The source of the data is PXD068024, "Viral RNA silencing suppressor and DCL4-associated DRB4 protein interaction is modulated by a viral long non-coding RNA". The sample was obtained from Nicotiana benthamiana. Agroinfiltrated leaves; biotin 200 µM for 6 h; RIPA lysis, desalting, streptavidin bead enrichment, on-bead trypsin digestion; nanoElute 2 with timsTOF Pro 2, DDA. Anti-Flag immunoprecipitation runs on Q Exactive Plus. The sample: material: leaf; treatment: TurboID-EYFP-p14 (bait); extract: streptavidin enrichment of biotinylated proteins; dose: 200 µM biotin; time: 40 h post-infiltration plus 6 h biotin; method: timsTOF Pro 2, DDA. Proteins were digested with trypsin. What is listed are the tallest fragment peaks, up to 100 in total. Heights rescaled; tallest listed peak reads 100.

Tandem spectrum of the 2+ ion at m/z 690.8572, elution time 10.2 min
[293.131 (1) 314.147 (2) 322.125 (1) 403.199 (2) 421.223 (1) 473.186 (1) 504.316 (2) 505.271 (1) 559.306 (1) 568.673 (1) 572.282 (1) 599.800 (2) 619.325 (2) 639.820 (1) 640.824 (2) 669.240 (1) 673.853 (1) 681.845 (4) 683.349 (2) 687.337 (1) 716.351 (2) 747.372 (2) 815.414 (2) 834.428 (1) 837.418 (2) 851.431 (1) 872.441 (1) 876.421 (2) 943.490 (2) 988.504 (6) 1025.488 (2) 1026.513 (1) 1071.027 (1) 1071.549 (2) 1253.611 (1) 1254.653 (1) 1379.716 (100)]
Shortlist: {"KGGLSTGDVGAQYK": 0.90}
Mass error: -3.4 ppm | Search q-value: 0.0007 | Precursor neutral mass: 1379.700 Da
Identified fragments: {"837.418": "y8", "1025.488": "y10", "716.351": "b8", "815.414": "b9", "872.441": "b10", "943.490": "b11", "1071.549": "b12", "681.845": "precursor-H2O++"}